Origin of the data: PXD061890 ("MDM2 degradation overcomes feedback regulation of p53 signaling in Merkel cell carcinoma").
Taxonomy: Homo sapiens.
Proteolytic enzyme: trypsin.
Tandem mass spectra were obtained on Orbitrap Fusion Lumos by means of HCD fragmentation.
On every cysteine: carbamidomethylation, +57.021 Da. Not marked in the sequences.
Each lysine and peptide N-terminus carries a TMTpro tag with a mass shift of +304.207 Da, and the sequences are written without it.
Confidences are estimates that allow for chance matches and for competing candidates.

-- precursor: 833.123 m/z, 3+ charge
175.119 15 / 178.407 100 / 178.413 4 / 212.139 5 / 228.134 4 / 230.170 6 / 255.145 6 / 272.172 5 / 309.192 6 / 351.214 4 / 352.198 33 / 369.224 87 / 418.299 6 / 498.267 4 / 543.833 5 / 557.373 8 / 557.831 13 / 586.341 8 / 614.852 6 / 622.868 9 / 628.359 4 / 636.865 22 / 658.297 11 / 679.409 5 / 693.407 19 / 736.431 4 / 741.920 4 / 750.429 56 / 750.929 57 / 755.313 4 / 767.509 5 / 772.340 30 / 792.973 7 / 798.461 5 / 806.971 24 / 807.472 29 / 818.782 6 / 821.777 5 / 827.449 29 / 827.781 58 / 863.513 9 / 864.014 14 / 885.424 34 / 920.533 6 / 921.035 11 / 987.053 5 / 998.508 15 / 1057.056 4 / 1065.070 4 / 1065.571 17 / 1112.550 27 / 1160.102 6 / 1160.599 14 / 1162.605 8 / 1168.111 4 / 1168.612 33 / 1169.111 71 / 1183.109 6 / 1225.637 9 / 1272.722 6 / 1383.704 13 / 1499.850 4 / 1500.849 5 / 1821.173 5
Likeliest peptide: IRPLNSEGTLNLLNCEPPR
P(correct): 99%
Runners-up: none
Chemical formula: C101[13C]7H182N30[15N]2O33S
Calculated monoisotopic mass: 2496.3443 Da
Share of listed intensity explained: 67%
Cleavages seen: 13 of 18
From protein: Serine/threonine-protein kinase MRCK beta (CDC42BPB, Q9Y5S2)
Position in protein: 1503-1521
Organism: Homo sapiens
Measured neutral mass: 2496.347 Da
Order not fixed by the main ion series: R2-E7
Peak assignments:
y3	369.22
p-17^3+i	827.78
b11^2+i	750.93
b11^2	750.43
y7	885.42
y3-17	352.20
y6	772.34
p-17^3	827.45
b12^2+i	807.47
y9	1112.55
b12^2	806.97
b9^2	636.87
b10^2	693.41
y8	998.51
y1	175.12
b13^2+i	864.01
b7^2	557.83
y12	1383.70
b14^2+i	921.04
y5	658.30
y10	1225.64
b13^2	863.51
b2-17	557.37
b8^2	586.34
b14^2	920.53
b9	1272.72
y2-17	255.15
b1	418.30
b12-17^2	798.46
b4-17	767.51
y2	272.17
b11+i	1500.85
y6-17	755.31
b11	1499.85
b16^2	1065.07
y3-18	351.21
internal LN	228.13
y4	498.27
b11-17^2	741.92